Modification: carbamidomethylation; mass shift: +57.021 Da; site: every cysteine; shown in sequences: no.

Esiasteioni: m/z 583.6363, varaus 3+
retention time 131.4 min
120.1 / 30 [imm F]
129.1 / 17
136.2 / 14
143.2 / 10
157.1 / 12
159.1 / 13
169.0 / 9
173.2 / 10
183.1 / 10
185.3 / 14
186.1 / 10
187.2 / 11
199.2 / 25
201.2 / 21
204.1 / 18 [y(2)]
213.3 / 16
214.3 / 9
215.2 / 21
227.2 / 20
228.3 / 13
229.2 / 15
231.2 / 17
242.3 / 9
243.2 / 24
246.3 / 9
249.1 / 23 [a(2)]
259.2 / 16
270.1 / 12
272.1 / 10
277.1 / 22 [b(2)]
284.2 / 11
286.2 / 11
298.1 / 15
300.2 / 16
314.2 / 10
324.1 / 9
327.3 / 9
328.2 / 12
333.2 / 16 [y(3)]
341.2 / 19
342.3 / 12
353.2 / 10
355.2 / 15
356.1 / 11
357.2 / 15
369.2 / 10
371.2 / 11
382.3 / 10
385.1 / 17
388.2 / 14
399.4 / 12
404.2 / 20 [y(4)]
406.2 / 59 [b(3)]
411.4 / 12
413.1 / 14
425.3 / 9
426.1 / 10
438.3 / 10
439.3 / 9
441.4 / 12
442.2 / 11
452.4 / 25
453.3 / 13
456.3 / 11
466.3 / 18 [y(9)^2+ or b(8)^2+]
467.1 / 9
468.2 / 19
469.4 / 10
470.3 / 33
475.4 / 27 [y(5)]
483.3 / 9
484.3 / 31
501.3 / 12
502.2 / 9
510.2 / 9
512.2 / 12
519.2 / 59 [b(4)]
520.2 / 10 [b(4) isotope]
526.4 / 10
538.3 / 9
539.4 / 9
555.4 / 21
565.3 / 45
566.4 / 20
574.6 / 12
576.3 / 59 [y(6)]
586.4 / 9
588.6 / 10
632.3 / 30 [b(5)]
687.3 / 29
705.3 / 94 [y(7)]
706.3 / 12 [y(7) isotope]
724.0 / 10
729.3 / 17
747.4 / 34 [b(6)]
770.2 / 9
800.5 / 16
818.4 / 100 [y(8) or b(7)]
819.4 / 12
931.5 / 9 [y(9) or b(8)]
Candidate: [Acetyl]-SFELIDAILETAAEGK
Certainty: 0.85
Alternative assignments: none
Chemical formula: C78H125N17O28
Share of listed intensity explained: 36%
Bond coverage: 11 of 15
Precursor neutral mass: 1747.887 Da

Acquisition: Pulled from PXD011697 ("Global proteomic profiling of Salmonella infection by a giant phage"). In terms of species, the sample is from Salmonella phage SPN3US. Recorded for this sample: material: cells; medium: M9CA medium with glucose. Proteins were subjected to digestion with trypsin. The instrument in this experiment was Orbitrap Fusion Lumos. The fragment scans are low resolution (about ±0.5 m/z).